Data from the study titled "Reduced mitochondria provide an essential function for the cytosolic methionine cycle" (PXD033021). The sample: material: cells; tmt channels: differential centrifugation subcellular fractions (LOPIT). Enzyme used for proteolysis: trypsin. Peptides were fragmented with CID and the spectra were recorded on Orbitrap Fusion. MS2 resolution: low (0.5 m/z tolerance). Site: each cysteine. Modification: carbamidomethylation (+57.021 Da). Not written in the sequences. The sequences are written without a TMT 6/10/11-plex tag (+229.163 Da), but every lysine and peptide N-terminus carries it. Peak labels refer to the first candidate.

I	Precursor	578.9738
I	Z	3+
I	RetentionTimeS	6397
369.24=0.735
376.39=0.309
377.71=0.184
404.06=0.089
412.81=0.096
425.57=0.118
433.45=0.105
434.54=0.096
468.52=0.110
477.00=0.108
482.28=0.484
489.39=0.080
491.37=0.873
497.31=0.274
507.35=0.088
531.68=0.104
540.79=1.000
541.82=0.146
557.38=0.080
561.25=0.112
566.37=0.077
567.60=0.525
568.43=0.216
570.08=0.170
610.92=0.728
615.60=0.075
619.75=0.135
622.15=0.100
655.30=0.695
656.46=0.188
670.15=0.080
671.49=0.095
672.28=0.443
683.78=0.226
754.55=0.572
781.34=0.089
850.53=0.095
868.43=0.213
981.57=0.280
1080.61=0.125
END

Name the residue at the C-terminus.
R, arginine.

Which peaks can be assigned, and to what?
369.24 (y3) | 497.31 (y4) | 655.30 (y6) | 754.55 (y7) | 377.71 (y7^2) | 868.43 (b6) | 981.57 (b7) | 491.37 (b7^2) | 1080.61 (b8) | 540.79 (b8^2) | 619.75 (b10^2) | 683.78 (b11^2) | 482.28 (b7-18^2) | 610.92 (b10-18^2) | 850.53 (y8-17 or b6-18) | 656.46 (y6 isotope)

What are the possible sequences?
MSFGDTLVSAQPPR, probability 99%

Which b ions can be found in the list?
b6, b7, b8, b10 and b11.

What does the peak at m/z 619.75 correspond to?
m/z 619.75 is assigned as b10^2, that is, the first 10 residues (MSFGDTLVSA), charge 2+.